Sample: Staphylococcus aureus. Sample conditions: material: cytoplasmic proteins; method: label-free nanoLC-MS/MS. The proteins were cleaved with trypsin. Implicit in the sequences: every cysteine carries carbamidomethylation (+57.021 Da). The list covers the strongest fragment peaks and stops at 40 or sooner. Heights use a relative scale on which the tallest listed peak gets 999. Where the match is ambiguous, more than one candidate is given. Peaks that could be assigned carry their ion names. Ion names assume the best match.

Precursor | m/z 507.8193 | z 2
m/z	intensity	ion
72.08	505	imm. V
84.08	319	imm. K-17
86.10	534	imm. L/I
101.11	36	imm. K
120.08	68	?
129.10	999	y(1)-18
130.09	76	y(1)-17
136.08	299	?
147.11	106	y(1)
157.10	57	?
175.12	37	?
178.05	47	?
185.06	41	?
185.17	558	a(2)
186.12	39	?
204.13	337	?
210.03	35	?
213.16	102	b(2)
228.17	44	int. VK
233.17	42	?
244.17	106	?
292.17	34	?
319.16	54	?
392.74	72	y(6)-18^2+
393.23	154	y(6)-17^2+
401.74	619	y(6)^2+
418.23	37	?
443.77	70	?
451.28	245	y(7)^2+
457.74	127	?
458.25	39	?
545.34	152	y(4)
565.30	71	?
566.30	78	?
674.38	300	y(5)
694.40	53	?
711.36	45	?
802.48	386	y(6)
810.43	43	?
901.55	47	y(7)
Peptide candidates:
* LVKELREK (confidence 0.99)
Molecular formula: C45H83N13O13; Monoisotopic mass: 1013.6233 Da; Precursor mass error: +0.7 ppm; Explained intensity: 75%; Bonds covered: 5 of 7
Apparently also in the isolation window: VGYKFVDGK, 2+, precursor 506.78. Ions: b(2) 157.10, y(2) 204.13, y(3) 319.16, y(4) 418.23, y(5) 565.30, b(6) 694.40